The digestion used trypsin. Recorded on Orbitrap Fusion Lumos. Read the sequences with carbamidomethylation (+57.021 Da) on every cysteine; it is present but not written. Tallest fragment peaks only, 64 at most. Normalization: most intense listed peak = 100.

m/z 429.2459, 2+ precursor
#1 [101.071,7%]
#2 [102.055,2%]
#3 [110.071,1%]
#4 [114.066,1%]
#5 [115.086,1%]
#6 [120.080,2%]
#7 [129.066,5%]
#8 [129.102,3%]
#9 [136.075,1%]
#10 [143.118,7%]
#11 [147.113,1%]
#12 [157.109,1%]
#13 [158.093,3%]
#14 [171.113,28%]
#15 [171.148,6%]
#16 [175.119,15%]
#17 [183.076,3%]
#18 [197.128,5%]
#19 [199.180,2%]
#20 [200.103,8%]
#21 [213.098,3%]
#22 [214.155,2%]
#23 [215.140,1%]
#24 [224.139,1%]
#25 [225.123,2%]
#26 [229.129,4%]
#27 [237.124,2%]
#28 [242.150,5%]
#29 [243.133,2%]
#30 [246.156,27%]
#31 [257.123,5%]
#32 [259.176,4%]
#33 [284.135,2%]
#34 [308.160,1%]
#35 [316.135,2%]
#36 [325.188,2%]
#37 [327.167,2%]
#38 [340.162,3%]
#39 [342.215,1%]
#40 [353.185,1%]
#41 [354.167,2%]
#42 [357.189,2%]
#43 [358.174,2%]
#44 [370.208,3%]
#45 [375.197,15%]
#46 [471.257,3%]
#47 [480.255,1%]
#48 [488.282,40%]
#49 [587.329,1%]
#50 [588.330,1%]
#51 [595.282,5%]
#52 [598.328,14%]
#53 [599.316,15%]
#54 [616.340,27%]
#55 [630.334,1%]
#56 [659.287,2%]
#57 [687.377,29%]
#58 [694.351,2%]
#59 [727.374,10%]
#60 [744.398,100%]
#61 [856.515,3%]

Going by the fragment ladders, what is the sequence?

For precursor m/z 429.2459 and charge 2+: neutral mass 856.477 Da.

For the y series, read from the C-terminus and start from water plus a proton (19.018):
y1 175.119: +156.101 = R
y2 246.156: +71.037 = A
y3 375.197: +129.041 = E
y4 488.282: +113.085 = L/I
y5 616.340: +128.058 = Q
y6 687.377: +71.037 = A
y7 744.398: +57.021 = G
How far from the last y ion to MH+? 113.09 = L/I

Starting from a proton (1.007), the b series reads from the N-terminus:
b2 171.113: +170.106 = a gap that could be A + V, or G + L/I
b3 242.150: +71.037 = A
b4 370.208: +128.058 = Q

The spectrum is assigned to LGAQLEAR, calculated mass 856.477 Da. The masses do not tell L from I, so that choice is not read from the ladders.

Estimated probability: 99%
Fragment assignments: 744.398 [y7+] | 488.282 [y4+] | 687.377 [y6+] | 171.113 [b2+] | 616.340 [y5+] | 246.156 [y2+] | 375.197 [y3+] | 599.316 [y5-NH3+] | 175.119 [y1+] | 598.328 [y5-H2O+] | 727.374 [y7-NH3+] | 200.103 [internal-AQ] | 101.071 [immonium Q] | 143.118 [a2+] | 242.150 [b3+] | 257.123 [internal-GAQ] | 129.066 [internal-GA] | 229.129 [y2-NH3+] | 370.208 [b4+] | 158.093 [y1-NH3+] | 471.257 [y4-NH3+] | 243.133 [internal-LE] | 214.155 [a3+] | 357.189 [y3-H2O+] | 358.174 [y3-NH3+] | 225.123 [internal-LE-H2O] | 102.055 [immonium E] | 224.139 [b3-H2O+] | 157.109 [y1-H2O+] | 342.215 [a4+] | 353.185 [b4-NH3+] | 215.140 [internal-LE-CO]